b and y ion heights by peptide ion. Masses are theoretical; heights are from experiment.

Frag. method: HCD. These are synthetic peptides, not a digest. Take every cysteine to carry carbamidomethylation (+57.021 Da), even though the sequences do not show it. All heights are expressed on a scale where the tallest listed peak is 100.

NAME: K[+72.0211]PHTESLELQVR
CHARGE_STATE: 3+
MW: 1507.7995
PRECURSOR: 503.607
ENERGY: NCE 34
# mz I(rel) label
175.119 29 y1
201.627 1 y3++
218.121 1 b3++
258.169 4 y4++
268.645 2 b4++
274.187 22 y2
298.176 6 b2
333.166 8 b5++
376.682 13 b6++
402.246 56 y3
433.224 1 b7++
435.235 14 b3
487.269 1 y8++
497.746 1 b8++
515.330 100 y4
536.283 6 b4
606.323 1 y10++
644.373 93 y5
654.849 1 y11++
665.325 13 b5
752.357 38 b6
757.457 12 y6
844.489 13 y7
865.441 12 b7
973.531 2 y8
994.484 15 b8
1074.579 3 y9
1107.568 1 b9

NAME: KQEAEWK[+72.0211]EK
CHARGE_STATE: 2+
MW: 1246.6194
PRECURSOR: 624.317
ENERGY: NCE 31
# mz I(rel) label
147.113 56 y1
229.124 21 b4++
257.161 28 b2
276.155 27 y2
331.679 1 y4++
386.203 19 b3
396.200 3 y5++
431.719 1 y6++
457.241 7 b4
476.271 32 y3
486.743 1 b7++
496.240 2 y7++
551.264 40 b8++
586.283 12 b5
662.351 43 y4
772.362 13 b6
791.393 28 y5
862.430 47 y6
972.479 17 b7
991.473 100 y7
1101.521 25 b8
1119.532 59 y8

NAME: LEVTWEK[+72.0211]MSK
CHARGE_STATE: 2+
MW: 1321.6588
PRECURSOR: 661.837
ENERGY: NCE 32
# mz I(rel) label
147.113 47 y1
234.145 14 y2
243.134 100 b2
342.202 13 b3
347.676 1 y5++
365.185 11 y3
565.301 18 y4
694.344 22 y5
880.423 27 y6
981.471 43 y7
1080.539 31 y8
1209.582 4 y9

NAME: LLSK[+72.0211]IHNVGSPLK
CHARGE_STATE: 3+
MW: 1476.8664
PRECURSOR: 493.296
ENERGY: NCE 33
# mz I(rel) label
147.113 62 y1
227.175 61 b2
251.155 24 y5++
260.197 11 y2
314.207 5 b3
357.250 50 y3
426.240 26 y8++
444.282 10 y4
482.782 21 y9++
501.303 25 y5
582.840 15 y10++
600.372 19 y6
626.356 100 y11++
682.898 33 y12++
714.414 43 y7
851.473 86 y8
964.557 49 y9

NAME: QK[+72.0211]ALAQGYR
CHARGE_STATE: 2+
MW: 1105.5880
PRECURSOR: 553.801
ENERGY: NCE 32
# mz I(rel) label
175.119 24 y1
297.653 1 y5++
329.182 17 b2
338.182 3 y2
385.214 1 b7++
389.714 1 y7++
395.204 28 y3
400.219 8 b3
489.772 3 y8++
523.262 28 y4
584.340 1 b5
594.299 64 y5
707.383 49 y6
778.421 100 y7
932.484 1 b8
978.537 8 y8

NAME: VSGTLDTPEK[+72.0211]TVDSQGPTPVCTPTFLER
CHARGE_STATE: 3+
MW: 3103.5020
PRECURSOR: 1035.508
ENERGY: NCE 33
# mz I(rel) label
175.119 55 y1
187.108 7 b2
244.129 14 b3
304.162 21 y2
345.177 16 b4
381.711 9 y6++
417.246 24 y3
564.314 13 y4
573.288 15 b6
674.336 18 b7
762.414 100 y6
844.405 14 b16++
863.462 56 y7
1100.547 11 b10
1201.595 16 b11
1474.736 54 y13
1503.224 73 y27++
1687.802 11 b16

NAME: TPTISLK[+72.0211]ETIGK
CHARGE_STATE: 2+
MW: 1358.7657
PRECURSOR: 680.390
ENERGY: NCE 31
# mz I(rel) label
147.113 74 y1
199.108 9 b2
204.134 4 y2
317.218 2 y3
413.239 18 b4
418.266 9 y4
500.271 18 b5
522.285 1 b9++
547.309 100 y5
578.827 1 b10++
613.356 9 b6
747.425 87 y6
813.472 9 b7
1213.667 4 b11

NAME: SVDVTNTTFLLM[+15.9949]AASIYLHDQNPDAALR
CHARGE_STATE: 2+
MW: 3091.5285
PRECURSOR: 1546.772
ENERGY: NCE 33
# mz I(rel) label
175.119 54 y1
187.108 16 b2
302.135 47 b3
359.240 23 y3
430.277 100 y4
502.251 15 b5
642.357 55 y6
717.341 17 b7
756.400 22 y7
884.458 83 y8
999.485 59 y9
1136.544 84 y10
1249.628 60 y11
1412.692 64 y12
1525.776 30 y13
1612.808 44 y14
1683.845 42 y15
1754.882 33 y16

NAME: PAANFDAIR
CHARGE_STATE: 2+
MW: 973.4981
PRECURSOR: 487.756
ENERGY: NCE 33
# mz I(rel) label
169.097 59 b2
175.119 84 y1
240.134 20 b3
288.203 21 y2
311.171 5 y5++
354.177 6 b4
359.240 81 y3
474.267 15 y4
616.273 4 b6
621.336 21 y5
735.378 39 y6
806.416 100 y7
877.453 99 y8

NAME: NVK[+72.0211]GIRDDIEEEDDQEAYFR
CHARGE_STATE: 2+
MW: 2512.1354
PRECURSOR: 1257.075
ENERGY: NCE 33
# mz I(rel) label
175.119 32 y1
556.288 52 y4
813.389 100 y6
928.416 71 y7
970.495 61 b8
1700.761 54 b14